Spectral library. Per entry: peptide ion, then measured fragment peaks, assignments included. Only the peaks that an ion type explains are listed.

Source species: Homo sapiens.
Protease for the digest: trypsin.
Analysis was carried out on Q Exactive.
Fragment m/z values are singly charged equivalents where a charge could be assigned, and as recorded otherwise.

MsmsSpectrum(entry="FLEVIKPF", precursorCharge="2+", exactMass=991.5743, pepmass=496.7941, msms=[(229.12, 30, "int EV"), (233.16, 100, "a2"), (242.19, 33, "int IK"), (243.14, 6, "int LE"), (261.16, 24, "b2"), (263.14, 46, "y2"), (342.20, 22, "int LEV"), (390.20, 9, "b3"), (391.23, 17, "y3"), (504.32, 4, "y4"), (603.39, 8, "y5"), (732.43, 32, "y6")])
Confidence: 99%

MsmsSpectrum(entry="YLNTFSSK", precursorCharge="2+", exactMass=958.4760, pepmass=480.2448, msms=[(147.11, 32, "y1"), (234.14, 18, "y2"), (249.16, 69, "a2"), (277.15, 17, "b2"), (321.18, 21, "y3"), (468.25, 10, "y4"), (683.33, 100, "y6"), (796.42, 28, "y7")])
Confidence: 99%

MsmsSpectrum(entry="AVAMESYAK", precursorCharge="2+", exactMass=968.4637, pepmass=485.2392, msms=[(143.12, 57, "a2"), (147.11, 2, "y1"), (171.11, 26, "b2"), (175.09, 9, "int AM-CO"), (203.08, 6, "int AM"), (218.15, 7, "y2"), (242.15, 7, "b3"), (261.09, 3, "int ME"), (332.13, 2, "int AME"), (381.21, 8, "y3"), (419.16, 3, "int AMES"), (468.24, 17, "y4"), (579.28, 3, "y5-H2O"), (597.29, 21, "y5"), (728.32, 21, "y6"), (799.36, 100, "y7")])
Confidence: 99%